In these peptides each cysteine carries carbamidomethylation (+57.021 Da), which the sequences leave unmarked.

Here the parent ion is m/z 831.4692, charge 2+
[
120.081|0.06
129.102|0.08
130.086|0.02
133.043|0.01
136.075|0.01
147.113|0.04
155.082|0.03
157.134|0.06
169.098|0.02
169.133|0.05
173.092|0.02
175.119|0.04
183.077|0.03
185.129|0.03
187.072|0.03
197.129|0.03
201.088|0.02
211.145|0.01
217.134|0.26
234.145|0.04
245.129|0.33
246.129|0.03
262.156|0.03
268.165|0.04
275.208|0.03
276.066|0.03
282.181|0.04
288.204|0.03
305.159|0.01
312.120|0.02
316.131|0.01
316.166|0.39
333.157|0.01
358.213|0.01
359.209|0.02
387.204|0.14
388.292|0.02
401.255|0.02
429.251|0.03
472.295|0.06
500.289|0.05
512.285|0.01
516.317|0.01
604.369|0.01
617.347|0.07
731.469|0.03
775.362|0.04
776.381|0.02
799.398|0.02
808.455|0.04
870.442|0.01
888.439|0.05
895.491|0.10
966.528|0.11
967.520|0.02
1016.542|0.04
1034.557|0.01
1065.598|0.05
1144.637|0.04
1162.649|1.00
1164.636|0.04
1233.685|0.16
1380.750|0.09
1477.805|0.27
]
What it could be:
1. ALPFAPVASGFSEIKK (high)
Modifications: none
Mass error: +3.0 ppm
Bonds covered: 12 of 15
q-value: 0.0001
Measured neutral mass: 1660.924 Da
Order not shown by the fragments: A1-L2, G10-F11, S12-E13
Peak labels:
147.113  y_1
275.208  y_2
388.292  y_3
604.369  y_5
808.455  y_7
895.491  y_8
966.528  y_9
1065.598  y_10
1162.649  y_11
1233.685  y_12
617.347  y_12²⁺
1380.750  y_13
1477.805  y_14
185.129  b_2
282.181  b_3
429.251  b_4
500.289  b_5
129.102  y_1-H2O
130.086  y_1-NH3
1144.637  y_11-H2O
157.134  a_2
401.255  a_4
472.295  a_5
169.098  internal-AP
169.133  internal-PV-CO
197.129  internal-PV
211.145  internal-LP
217.134  internal-PF-CO
245.129  internal-PF
268.165  internal-APV
316.166  internal-PFA
358.213  internal-LPF
512.285  internal-PFAPV
120.081  imm(F)
246.129  internal-PF M+1

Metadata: Biological source: Verticillium dahliae JR2. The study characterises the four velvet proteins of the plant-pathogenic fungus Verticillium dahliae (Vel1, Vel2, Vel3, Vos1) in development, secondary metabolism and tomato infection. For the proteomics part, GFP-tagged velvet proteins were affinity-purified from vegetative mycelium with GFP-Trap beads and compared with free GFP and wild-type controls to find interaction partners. Experimental condition: strain: JR2; material: mycelium; medium: potato dextrose medium; time: 72 h growth; extract: GFP-Trap affinity pull-down. Digest: trypsin. Instrument = Q Exactive HF. Processing: isotope clusters collapsed and converted to charge 1; other peaks left as measured.